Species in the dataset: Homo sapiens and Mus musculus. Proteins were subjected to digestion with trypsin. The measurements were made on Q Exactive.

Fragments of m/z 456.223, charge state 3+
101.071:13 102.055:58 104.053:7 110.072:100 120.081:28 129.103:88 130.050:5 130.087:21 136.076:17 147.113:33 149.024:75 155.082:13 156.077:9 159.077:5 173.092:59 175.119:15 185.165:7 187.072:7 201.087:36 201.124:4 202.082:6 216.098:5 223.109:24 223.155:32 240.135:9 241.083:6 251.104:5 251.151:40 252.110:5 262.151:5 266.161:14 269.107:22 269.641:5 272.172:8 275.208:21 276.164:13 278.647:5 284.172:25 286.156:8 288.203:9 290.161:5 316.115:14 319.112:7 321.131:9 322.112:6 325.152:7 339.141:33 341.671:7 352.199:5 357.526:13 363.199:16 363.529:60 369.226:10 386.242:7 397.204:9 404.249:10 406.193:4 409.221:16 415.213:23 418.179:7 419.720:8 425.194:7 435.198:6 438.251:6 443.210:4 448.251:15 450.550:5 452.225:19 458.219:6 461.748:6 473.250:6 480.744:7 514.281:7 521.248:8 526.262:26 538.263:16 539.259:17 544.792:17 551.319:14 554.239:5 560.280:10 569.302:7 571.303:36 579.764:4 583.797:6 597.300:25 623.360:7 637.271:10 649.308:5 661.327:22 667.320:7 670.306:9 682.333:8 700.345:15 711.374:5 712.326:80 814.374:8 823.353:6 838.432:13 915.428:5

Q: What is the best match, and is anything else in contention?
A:
* SNHISQEGVMHK, 0.99

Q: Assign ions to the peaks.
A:
mz,ion
147.11,y1
284.17,y2
415.21,y3
514.28,y4
571.30,y5
286.16,y5^2+
700.35,y6
915.43,y8
458.22,y8^2+
202.08,b2
339.14,b3
452.23,b4
539.26,b5
667.32,b6
129.10,y1-H2O
130.09,y1-NH3
266.16,y2-H2O
397.20,y3-H2O
682.33,y6-H2O
341.67,y6-H2O^2+
406.19,y7-NH3^2+
321.13,b3-H2O
322.11,b3-NH3
435.20,b4-NH3
521.25,b5-H2O
649.31,b6-H2O
325.15,b6-H2O^2+
450.55,p-NH3^3+
425.19,internal-GVMH
101.07,Q immonium
102.06,E immonium
104.05,M immonium
110.07,H immonium

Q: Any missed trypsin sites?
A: No site was missed.

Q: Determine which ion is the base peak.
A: The signal at m/z 110.072 is annotated H immonium: the immonium ion of histidine.

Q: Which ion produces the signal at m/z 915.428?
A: m/z 915.428 = y8; the last 8 residues (SQEGVMHK), charge 1+.

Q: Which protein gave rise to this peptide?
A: Ubiquitin carboxyl-terminal hydrolase 16 (USP16, Q9Y5T5, Homo sapiens), residues 495 to 506.